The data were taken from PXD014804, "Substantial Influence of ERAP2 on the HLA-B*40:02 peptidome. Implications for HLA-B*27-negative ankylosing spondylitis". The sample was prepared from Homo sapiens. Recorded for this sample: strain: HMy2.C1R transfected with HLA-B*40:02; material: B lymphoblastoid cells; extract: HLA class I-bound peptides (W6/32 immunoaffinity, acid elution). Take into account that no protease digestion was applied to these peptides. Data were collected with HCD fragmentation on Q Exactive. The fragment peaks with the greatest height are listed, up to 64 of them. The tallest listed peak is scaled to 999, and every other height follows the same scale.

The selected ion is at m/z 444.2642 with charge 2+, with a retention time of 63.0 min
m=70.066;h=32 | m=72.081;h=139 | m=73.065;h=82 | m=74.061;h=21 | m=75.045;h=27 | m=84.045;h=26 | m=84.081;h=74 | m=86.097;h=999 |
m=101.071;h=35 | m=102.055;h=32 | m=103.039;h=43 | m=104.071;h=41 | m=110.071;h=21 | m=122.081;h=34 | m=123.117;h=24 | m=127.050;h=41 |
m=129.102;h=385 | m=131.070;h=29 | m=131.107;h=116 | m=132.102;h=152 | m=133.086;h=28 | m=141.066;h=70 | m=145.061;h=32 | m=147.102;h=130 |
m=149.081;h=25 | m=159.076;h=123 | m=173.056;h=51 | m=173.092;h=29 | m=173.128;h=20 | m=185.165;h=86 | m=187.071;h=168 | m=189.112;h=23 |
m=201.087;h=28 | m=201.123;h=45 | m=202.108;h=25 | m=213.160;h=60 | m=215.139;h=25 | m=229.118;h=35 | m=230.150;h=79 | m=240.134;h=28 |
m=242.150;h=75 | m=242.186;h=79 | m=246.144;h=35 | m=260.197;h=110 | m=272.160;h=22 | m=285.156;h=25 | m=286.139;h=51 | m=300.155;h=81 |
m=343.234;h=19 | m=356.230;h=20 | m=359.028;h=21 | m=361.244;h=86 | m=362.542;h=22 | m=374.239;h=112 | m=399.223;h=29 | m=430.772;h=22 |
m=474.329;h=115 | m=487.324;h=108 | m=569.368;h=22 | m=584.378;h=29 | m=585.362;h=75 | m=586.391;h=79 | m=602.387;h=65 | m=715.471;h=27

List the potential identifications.
  GDLQITKL (prob. 99%)

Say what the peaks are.
y1+ 132.102, y2+ 260.197, y3+ 361.244, y4+ 474.329, y5+ 602.387, y6+ 715.471, b2+ 173.056, b3+ 286.139, y2-H2O+ 242.186, y3-H2O+ 343.234, y5-H2O+ 584.378, y5-NH3+ 585.362, a2+ 145.061, imm T 74.061, imm Q-NH3 84.045, imm K-NH3 84.081, imm L/I 86.097, imm Q 101.071

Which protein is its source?
Galectin-related protein (LGALSL, Q3ZCW2), residues 164 to 171.

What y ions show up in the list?
y1, y2, y3, y4, y5 and y6.